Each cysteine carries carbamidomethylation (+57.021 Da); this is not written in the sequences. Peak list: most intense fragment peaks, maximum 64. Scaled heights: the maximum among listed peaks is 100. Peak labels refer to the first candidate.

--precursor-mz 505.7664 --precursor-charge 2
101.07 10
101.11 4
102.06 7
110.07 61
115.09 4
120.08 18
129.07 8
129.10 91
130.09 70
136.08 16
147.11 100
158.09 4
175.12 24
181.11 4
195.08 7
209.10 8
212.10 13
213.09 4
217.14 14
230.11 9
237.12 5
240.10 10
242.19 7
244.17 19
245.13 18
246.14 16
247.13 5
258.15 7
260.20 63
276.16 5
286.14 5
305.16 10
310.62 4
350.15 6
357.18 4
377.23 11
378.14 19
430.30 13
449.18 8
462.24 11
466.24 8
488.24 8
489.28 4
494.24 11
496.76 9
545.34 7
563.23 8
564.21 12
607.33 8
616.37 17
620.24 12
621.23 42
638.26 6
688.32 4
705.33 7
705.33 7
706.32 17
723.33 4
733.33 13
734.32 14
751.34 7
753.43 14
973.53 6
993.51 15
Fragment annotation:
  101.07 a1+
  101.11 K immonium
  102.06 E immonium
  110.07 H immonium
  129.10 y1-H2O+
  130.09 y1-NH3+
  147.11 y1+
  230.11 a2+
  242.19 y2-H2O+
  260.20 y2+
  286.14 internal DGL
  310.62 b6-H2O++
  357.18 internal ADGL
  378.14 b3-NH3+
  430.30 y4+
  449.18 b4-NH3+
  496.76 precursor-H2O++
  563.23 b5-H2O+
  564.21 b5-NH3+
  616.37 y6+
  620.24 b6-H2O+
  621.23 b6-NH3+
  638.26 b6+
  733.33 b7-H2O+
  734.32 b7-NH3+
  751.34 b7+
  753.43 y7+
Likeliest peptide: QEHADGLLK, 99%
Modified residues: none
Mass error: -1.0 ppm
Explained intensity: 64%
Cleavages seen: 6 of 8
Source protein: Probable ATP-dependent RNA helicase DDX46 (Ddx46, Q62780)
Protein's organism: Rattus norvegicus
Measured neutral mass: 1009.518 Da
Residues whose order the peaks leave open: Q1-E2, A4-D5

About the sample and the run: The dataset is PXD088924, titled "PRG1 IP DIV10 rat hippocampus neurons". Taxon: Rattus norvegicus. Recorded for this sample: material: primary hippocampal neurons, immunoprecipitate; time: 10 days in vitro. Digest: trypsin. MS instrument: Q Exactive HF-X. Processing: isotope clusters collapsed and converted to charge 1; other peaks left as measured.